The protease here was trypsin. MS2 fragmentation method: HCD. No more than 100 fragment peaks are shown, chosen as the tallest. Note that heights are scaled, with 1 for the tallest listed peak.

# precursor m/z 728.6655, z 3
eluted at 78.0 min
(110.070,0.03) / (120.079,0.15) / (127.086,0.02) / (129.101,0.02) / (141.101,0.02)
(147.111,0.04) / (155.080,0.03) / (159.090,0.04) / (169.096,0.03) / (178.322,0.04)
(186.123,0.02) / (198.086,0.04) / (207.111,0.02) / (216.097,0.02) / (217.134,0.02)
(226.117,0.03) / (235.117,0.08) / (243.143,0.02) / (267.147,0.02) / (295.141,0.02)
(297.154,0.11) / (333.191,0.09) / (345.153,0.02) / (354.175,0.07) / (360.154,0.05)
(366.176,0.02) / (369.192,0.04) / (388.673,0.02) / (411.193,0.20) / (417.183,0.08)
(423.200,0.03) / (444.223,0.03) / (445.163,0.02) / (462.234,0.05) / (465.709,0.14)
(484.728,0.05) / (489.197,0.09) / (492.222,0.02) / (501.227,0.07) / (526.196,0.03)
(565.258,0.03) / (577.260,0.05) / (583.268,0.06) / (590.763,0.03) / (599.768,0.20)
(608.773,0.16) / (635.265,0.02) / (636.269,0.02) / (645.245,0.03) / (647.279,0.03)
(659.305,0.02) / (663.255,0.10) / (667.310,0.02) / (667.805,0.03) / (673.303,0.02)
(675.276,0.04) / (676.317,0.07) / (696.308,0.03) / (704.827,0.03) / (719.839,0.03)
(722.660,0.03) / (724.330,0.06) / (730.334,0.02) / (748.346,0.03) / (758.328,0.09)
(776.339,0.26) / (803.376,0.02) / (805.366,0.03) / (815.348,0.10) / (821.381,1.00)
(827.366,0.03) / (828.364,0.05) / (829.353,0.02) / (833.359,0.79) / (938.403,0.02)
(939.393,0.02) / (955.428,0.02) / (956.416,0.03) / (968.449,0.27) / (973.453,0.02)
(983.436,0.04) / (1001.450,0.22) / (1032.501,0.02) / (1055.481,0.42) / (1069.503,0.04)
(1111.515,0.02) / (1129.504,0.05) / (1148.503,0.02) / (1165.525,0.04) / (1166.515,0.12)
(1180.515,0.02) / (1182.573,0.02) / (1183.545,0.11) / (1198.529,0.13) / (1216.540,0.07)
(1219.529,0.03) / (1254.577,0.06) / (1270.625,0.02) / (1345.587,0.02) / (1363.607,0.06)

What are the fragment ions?
* 147.111 = y1
* 333.191 = y2
* 462.234 = y3
* 577.260 = y4
* 724.330 = y5
* 821.381 = y6
* 411.193 = y6++
* 968.449 = y7
* 484.728 = y7++
* 1055.481 = y8
* 1183.545 = y9
* 1254.577 = y10
* 676.317 = y11++
* 704.827 = y12++
* 235.117 = b2
* 663.255 = b5
* 776.339 = b6
* 388.673 = b6++
* 833.359 = b7
* 417.183 = b7++
* 465.709 = b8++
* 1001.450 = b9
* 501.227 = b9++
* 1129.504 = b10
* 565.258 = b10++
* 1216.540 = b11
* 608.773 = b11++
* 1363.607 = b12
* 129.101 = y1-H2O
* 444.223 = y3-H2O
* 803.376 = y6-H2O
* 1165.525 = y9-H2O
* 1166.515 = y9-NH3
* 583.268 = y9-H2O++
* 667.310 = y11-H2O++
* 667.805 = y11-NH3++
* 445.163 = b3-H2O
* 645.245 = b5-H2O
* 758.328 = b6-H2O
* 815.348 = b7-H2O
* 983.436 = b9-H2O
* 492.222 = b9-H2O++
* 1198.529 = b11-H2O
* 599.768 = b11-H2O++
* 1345.587 = b12-H2O
* 673.303 = b12-H2O++
* 748.346 = a6
* 805.366 = a7
* 973.453 = a9
* 722.660 = prec-H2O+++
* 127.086 = internal GP-CO
* 141.101 = internal PA-CO
* 155.080 = internal GP
* 169.096 = internal PA
* 198.086 = internal QS-H2O
* 216.097 = internal QS
* 226.117 = internal GPA
* 297.154 = internal PAQ
* 354.175 = internal GPAQ
* 360.154 = internal PFD
* 489.197 = internal PFDE
* 526.196 = internal PC(+125.05)EA
* 675.276 = internal PFDEW
* 110.070 = imm. H
* 120.079 = imm. F
* 159.090 = imm. W

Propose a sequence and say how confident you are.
{"HPC(+125.05)EALGPAQSFPFDEWK": "secure"}

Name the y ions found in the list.
y1, y2, y3, y4, y5, y6, y7, y8, y9, y10, y11 and y12.

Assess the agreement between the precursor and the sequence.
The error is -1.6 ppm, given a calculated m/z of 728.6667.

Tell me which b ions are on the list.
b2, b5, b6, b7, b8, b9, b10, b11 and b12.